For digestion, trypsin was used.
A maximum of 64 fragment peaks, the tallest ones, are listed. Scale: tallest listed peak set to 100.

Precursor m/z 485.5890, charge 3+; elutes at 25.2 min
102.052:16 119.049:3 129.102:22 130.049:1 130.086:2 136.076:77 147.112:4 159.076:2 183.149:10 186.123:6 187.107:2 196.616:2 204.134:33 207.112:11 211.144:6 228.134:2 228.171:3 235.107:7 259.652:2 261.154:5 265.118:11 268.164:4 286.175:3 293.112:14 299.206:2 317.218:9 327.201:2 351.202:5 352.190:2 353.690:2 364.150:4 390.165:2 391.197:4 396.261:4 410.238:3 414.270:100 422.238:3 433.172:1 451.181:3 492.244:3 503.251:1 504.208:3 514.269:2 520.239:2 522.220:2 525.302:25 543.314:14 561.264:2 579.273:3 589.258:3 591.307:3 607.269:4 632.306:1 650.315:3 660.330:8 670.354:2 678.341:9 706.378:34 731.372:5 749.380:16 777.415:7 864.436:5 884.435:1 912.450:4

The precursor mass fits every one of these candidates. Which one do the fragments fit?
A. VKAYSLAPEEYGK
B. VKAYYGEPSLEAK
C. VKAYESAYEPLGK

Answer: C

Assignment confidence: high
Ion assignments: 414.270 (y4) | 136.076 (imm. Y) | 706.378 (y6) | 204.134 (y2) | 525.302 (y5-H2O) | 129.102 (y1-H2O) | 749.380 (b7) | 293.112 (int. YE) | 543.314 (y5) | 207.112 (int. AY-CO) | 265.118 (int. YE-CO) | 678.341 (b6) | 317.218 (y3) | 660.330 (b6-H2O) | 235.107 (int. AY) | 777.415 (y7) | 186.123 (y2-H2O) | 211.144 (b2-NH3) | 864.436 (y8) | 731.372 (b7-H2O) | 912.450 (b8) | 396.261 (y4-H2O) | 147.112 (y1) | 268.164 (int. PLG) | 364.150 (int. AYE) | 451.181 (int. AYES) | 591.307 (b5) | 228.171 (b2) | 492.244 (int. KAYE) | 299.206 (b3) | 561.264 (b10-NH3(2+)) | 187.107 (y2-NH3) | 390.165 (int. YEP) | 159.076 (int. SA) | 353.690 (y6(2+)) | 130.086 (y1-NH3) | 503.251 (int. YEPL)